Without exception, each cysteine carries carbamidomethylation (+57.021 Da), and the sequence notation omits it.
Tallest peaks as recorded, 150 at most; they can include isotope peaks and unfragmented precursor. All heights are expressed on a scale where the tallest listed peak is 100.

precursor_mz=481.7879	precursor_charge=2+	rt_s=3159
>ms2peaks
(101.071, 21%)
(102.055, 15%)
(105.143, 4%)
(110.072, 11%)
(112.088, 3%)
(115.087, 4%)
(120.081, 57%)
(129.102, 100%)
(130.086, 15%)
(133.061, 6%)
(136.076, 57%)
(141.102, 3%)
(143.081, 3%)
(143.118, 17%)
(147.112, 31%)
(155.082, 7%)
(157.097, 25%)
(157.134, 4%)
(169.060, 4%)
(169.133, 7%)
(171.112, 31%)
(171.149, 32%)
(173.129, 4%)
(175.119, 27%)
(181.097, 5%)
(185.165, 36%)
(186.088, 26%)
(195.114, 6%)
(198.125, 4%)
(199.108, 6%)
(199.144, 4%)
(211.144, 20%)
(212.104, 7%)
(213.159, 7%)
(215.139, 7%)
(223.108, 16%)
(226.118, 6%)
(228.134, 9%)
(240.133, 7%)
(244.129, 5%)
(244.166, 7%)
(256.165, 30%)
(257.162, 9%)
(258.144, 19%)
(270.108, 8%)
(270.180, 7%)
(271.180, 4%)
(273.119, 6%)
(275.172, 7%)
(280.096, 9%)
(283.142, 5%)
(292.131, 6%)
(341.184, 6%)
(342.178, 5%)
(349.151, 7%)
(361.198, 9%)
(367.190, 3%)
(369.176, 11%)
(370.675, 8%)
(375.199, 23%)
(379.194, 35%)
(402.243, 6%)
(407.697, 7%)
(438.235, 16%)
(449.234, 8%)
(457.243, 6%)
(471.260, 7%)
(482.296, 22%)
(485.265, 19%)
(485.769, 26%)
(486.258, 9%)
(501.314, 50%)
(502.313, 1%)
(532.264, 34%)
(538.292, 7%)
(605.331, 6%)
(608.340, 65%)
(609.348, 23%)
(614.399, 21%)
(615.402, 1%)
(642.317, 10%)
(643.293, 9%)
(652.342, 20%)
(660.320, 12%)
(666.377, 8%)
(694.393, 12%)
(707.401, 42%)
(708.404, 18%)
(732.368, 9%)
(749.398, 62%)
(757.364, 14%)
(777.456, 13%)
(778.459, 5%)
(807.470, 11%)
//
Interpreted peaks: 147.112 y1, 275.172 y2, 438.235 y3, 608.340 y5, 707.401 y6, 157.097 b2, 256.165 b3, 130.086 y1-17, 257.162 y2-18, 258.144 y2-17, 129.102 a2, 270.180 int VGL, 101.071 Imm-Q, 136.076 Imm-Y, 609.348 y5 M+1, 708.404 y6 M+1
Rank 1: GVVVGLYQK
Assignment confidence: 99%
Mass error: +1.6 ppm
Intensity explained: 33%
Bond coverage: 6 of 8
Protein match: Cytosol aminopeptidase (S-Lap7, Q500X4)
Species: Drosophila melanogaster
Probable second peptide in the scan: ANYIVGGLR/2 at m/z 481.77, with 175.119 y1, 186.088 b2, 349.151 b3, 402.243 y4, 501.314 y5, 614.399 y6, 777.456 y7

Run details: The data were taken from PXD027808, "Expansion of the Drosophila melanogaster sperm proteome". Sample origin: Drosophila melanogaster. Sample conditions: strain: w1118; material: sperm from seminal vesicles; time: 7 days old; medium: cornmeal medium. Proteolytic enzyme: trypsin. Recorded on Q Exactive.